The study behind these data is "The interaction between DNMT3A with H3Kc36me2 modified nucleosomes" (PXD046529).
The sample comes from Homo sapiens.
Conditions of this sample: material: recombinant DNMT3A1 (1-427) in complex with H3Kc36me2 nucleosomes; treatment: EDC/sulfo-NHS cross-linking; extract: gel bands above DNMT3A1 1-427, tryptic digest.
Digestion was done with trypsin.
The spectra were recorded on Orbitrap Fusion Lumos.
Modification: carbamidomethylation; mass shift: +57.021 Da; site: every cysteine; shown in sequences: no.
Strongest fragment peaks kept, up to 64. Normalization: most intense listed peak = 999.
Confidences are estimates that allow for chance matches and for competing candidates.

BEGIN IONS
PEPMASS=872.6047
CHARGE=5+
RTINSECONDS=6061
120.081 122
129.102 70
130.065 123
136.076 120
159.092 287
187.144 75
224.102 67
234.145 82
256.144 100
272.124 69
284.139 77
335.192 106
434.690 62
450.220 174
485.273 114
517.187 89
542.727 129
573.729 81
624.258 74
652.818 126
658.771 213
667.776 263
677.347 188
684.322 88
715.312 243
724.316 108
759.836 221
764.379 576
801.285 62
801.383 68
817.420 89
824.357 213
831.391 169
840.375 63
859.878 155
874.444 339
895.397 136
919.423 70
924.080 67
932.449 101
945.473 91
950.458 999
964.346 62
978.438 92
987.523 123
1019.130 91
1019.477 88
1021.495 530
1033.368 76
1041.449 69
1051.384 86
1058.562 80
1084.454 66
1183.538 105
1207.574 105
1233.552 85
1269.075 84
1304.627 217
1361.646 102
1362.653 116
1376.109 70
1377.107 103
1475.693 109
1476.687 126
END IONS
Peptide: NKHM[+15.9949]NADTDYSIAEAAFNK[+42.0106]GETAMTINGPWAWSNIDTSK with an M+1 precursor
ID confidence: leaning, 65%
Not ruled out: NK[+42.0106]HM[+15.9949]NADTDYSIAEAAFNKGETAMTINGPWAWSNIDTSK with an M+1 precursor, doubtful, 10%; NKHMNADTDYSIAEAAFNK[+42.0106]GETAM[+15.9949]TINGPWAWSNIDTSK with an M+1 precursor, doubtful, 5%
Observed mass: 4357.987 Da (M+1 peak)
Explained peaks, taking the likeliest candidate:
950.458  y8
764.379  y7
1021.495  y9
1304.627  y11
677.347  y6
450.220  y4
1476.687  y27^2
652.818  y11^2
120.081  imm F
136.076  imm Y
1362.653  y12 iso1
1475.693  y13
335.192  y3
1207.574  y10
1377.107  b25-NH3^2
1361.646  y12
932.449  y8-H2O
256.144  PW-CO internal
234.145  y2
284.139  PW internal
624.258  b5-NH3
129.102  y1-H2O
272.124  AEA internal
924.080  b25^3